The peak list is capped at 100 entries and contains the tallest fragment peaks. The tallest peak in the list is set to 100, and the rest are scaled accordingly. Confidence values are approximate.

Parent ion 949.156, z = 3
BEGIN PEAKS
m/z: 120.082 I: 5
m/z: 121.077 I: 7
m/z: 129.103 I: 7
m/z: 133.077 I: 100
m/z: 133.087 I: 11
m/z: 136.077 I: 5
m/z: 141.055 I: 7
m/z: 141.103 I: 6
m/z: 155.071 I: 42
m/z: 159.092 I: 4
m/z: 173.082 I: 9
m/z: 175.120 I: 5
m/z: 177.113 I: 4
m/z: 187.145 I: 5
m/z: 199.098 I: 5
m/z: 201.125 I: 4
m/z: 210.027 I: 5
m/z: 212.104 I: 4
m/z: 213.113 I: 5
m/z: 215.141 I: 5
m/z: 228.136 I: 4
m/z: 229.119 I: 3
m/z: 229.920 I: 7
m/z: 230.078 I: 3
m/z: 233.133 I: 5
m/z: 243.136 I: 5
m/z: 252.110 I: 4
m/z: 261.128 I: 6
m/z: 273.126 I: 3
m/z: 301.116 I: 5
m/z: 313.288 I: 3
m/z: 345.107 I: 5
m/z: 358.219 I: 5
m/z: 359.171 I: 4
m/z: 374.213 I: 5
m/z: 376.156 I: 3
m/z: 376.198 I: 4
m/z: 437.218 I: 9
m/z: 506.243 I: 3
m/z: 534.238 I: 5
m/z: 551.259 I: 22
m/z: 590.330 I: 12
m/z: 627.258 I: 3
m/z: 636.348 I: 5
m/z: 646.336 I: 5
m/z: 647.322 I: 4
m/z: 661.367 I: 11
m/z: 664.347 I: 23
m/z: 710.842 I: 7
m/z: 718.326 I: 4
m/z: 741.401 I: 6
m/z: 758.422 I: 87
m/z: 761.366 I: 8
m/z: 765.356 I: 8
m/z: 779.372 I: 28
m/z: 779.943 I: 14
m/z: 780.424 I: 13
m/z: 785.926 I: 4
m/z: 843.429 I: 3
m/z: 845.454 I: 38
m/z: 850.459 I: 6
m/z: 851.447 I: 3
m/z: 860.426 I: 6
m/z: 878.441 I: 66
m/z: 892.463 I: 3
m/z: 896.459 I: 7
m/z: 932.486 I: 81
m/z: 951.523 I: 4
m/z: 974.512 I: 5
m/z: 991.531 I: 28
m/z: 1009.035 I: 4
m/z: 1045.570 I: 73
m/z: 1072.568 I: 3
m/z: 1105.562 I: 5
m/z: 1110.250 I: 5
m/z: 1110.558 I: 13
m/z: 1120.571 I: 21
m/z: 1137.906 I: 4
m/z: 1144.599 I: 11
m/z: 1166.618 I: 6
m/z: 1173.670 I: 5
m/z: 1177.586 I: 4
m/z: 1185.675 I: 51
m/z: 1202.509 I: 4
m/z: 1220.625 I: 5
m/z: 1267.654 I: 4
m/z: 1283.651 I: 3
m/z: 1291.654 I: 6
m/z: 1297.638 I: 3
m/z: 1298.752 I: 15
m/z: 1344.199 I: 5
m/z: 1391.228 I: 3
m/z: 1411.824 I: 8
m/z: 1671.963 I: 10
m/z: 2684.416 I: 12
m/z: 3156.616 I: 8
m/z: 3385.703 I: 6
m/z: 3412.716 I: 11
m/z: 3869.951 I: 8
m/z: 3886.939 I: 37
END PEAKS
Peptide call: PNFNGNTLDNDIMLIKLSSPATLNSR
ID confidence: 0.90
PTMs: none
Molecular formula: C122H201N35O41S
Organism: Sus scrofa
Order not shown by the fragments: P1-N2, N4-D11, I12-I15, T22-L23, N24-S25
Assignments: immonium F at 120.082, y1 at 175.120, b2 at 212.104, int DND at 345.107, int IML at 358.219, b3 at 359.171, y3 at 376.198, y5 at 590.330, b6-NH3 at 627.258, y6 at 661.367, y7-NH3 at 741.401, y7 at 758.422, y8 at 845.454, y9 at 932.486, y10 at 1045.570, y11 at 1173.670, b11 at 1202.509, b24-H2O^2+ at 1283.651

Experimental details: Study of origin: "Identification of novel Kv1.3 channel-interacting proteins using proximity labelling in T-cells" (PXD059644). Derived from Homo sapiens. The sample: strain: Jurkat clone E6-1; material: cells; medium: RPMI-1640 with 10% FBS. Proteins were subjected to digestion with trypsin. The data come from Q Exactive. Note that fragments of known charge are reported as if singly charged.